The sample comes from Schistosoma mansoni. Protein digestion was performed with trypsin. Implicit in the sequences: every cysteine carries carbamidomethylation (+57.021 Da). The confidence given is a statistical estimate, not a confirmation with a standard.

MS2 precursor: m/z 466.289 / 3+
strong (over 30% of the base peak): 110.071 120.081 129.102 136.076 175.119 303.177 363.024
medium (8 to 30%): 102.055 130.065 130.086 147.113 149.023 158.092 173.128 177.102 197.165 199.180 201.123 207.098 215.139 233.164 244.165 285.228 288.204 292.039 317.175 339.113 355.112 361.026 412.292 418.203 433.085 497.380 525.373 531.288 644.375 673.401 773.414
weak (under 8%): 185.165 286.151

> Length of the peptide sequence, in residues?
Number of residues: 12.

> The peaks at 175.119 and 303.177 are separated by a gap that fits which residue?
Gap: 128.058 | Match: glutamine (Q) | Residue mass: 128.059

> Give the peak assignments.
175.119 y1
303.177 y2
418.203 y3
531.288 y4
644.375 y5
773.414 y6
412.292 b4
525.373 b5
158.092 y1-NH3
286.151 y2-NH3
497.380 a5
102.055 E immonium

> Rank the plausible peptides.
KVAIIVEIIDQR
Chance of being right: 99%

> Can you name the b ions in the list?
b4 and b5.